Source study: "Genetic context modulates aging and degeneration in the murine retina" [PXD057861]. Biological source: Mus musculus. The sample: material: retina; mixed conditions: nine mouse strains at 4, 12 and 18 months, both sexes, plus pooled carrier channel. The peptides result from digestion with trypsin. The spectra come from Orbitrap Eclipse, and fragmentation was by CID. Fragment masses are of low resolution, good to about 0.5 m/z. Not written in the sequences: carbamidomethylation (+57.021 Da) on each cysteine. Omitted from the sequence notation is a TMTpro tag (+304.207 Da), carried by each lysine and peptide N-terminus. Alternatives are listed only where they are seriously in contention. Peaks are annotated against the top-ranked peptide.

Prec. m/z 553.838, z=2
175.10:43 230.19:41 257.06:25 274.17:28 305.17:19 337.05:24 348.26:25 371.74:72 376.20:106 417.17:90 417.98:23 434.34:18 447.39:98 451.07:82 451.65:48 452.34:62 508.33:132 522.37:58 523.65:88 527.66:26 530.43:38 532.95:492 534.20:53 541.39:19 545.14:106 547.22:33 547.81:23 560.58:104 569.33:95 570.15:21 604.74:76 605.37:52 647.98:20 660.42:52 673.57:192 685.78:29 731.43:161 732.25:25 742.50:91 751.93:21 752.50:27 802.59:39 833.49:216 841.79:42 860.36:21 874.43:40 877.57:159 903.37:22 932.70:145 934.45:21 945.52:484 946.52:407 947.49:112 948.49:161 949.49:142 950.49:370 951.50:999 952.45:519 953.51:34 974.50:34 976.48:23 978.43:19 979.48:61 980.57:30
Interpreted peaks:
175.10: y1 +R
434.34: y3 +CV
660.42: y5 +LL
731.43: y6 +A
376.20: b1 +A
447.39: b2 +A
560.58: b3 +L
673.57: b4 +L
833.49: b5 +C
932.70: b6 +V
417.17: y3-NH3
530.43: y4-NH3
348.26: a1
545.14: parent-H2O²⁺
417.98: y3-NH3+i
732.25: y6+i
Putative IDs: {"AALLCVR": 0.99}
Modifications: only the fixed ones
Formula: C42[13C]7H88N12[15N]2O12S
Monoisotopic mass: 1105.6602 Da
Share of listed intensity explained: 21%
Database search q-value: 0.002
Taxon: Mus musculus
Order not fixed by the main ion series: none